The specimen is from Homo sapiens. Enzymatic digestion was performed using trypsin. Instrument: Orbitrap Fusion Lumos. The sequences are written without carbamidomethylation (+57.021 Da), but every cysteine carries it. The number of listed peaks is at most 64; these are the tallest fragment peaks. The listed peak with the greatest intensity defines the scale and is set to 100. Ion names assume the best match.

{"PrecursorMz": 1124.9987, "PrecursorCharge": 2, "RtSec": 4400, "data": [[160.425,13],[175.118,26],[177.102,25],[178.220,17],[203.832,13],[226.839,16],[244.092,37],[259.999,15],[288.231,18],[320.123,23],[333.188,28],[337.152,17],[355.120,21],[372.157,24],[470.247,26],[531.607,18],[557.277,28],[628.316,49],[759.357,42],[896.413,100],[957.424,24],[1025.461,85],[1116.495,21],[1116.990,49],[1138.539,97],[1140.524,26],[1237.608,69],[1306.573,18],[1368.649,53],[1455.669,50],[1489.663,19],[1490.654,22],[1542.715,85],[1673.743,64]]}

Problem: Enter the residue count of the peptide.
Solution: The peptide is 20 residues long.

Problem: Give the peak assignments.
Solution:
  175.118 y1 +R
  333.188 y3 +GT
  470.247 y4 +H
  557.277 y5 +S
  628.316 y6 +A
  759.357 y7 +M
  896.413 y8 +H
  1025.461 y9 +E
  1138.539 y10 +I
  1237.608 y11 +V
  1368.649 y12 +M
  1455.669 y13 +S
  1542.715 y14 +S
  1673.743 y15 +M
  320.123 b3 +GFD
  1490.654 b13
  177.102 a2
  1116.495 p-17^2+
  244.092 internal DQ
  1116.990 p-17^2+ isotope

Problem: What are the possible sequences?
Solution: GFDQQMSSMVIEHMASHGTR (confidence 99%)

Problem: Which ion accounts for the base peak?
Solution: The ion observed at m/z 896.413 is y8. It represents the last 8 residues (HMASHGTR), charge 1+.

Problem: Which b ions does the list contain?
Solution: b3 and b13.

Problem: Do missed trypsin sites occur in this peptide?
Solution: None present.